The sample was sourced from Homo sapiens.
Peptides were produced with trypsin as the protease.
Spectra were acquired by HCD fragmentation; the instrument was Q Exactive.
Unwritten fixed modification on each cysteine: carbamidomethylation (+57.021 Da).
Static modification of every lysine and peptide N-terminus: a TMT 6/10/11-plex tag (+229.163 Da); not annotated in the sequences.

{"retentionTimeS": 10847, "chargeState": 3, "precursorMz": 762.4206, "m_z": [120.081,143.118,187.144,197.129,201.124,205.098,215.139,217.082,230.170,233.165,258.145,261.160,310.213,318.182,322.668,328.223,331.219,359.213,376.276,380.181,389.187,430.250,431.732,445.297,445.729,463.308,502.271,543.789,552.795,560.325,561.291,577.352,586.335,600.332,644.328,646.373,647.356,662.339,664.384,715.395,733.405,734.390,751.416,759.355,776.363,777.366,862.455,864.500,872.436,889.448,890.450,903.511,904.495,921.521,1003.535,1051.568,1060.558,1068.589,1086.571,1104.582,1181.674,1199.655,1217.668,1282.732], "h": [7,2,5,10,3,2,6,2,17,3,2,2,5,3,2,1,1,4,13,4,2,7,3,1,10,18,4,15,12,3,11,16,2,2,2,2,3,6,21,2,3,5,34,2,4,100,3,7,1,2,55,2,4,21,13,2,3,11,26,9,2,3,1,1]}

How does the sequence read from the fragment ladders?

For the precursor at m/z 762.4206 in charge state 3+, the neutral mass is 2284.240 Da.

y series read C-terminus first; origin at water plus a proton (19.018):
y1 376.276: +357.258 = K(+229.16)
y2 463.308: +87.032 = S
y3 577.352: +114.044 = N
y4 664.384: +87.032 = S
y5 751.416: +87.032 = S
y6 864.500: +113.084 = L/I
y7 921.521: +57.021 = G
y8 1068.589: +147.068 = F
y9 1181.674: +113.085 = L/I
y10 1282.732: +101.058 = T
Step from the last y ion to MH+: 1002.52 = a gap, left open

Here is the b series, read from the N-terminus and starting from a proton (1.007):
b1 359.213: +358.206 = E with the terminal +229.16
b2 430.250: +71.037 = A
b3 561.291: +131.041 = M
b4 662.339: +101.048 = T
b5 777.366: +115.027 = D
b6 890.450: +113.084 = L/I
b7 1003.535: +113.085 = L/I
b8 1104.582: +101.047 = T
b9 1217.668: +113.086 = L/I

The peptide in the match is EAMTDIITLFGLSSNSK, at 2284.239 Da by calculation. The ladders do not distinguish L from I.

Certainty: 0.99
Interpreted peaks: {"120.081": "imm F", "187.144": "int(IT-CO)", "197.129": "int(IT-H2O)", "201.124": "int(LS)", "205.098": "int(FG)", "215.139": "int(IT)", "217.082": "int(TD)", "230.170": "cleaved tag", "233.165": "int(LF-CO)", "258.145": "int(GLS)", "261.160": "int(LF)", "310.213": "int(IIT-H2O)", "318.182": "int(LFG)", "328.223": "int(IIT)", "331.219": "a1", "359.213": "b1", "376.276": "y1", "430.250": "b2", "445.297": "y2-H2O", "463.308": "y2", "560.325": "y3-NH3", "561.291": "b3", "577.352": "y3", "644.328": "b4-H2O", "646.373": "y4-H2O", "647.356": "y4-NH3", "662.339": "b4", "664.384": "y4", "733.405": "y5-H2O", "734.390": "y5-NH3", "751.416": "y5", "759.355": "b5-H2O", "777.366": "b5", "862.455": "a6", "864.500": "y6", "872.436": "b6-H2O", "890.450": "b6", "903.511": "y7-H2O", "904.495": "y7-NH3", "921.521": "y7", "1003.535": "b7", "1051.568": "y8-NH3", "1068.589": "y8", "1086.571": "b8-H2O", "1104.582": "b8", "1181.674": "y9", "1199.655": "b9-H2O", "1217.668": "b9", "1282.732": "y10"}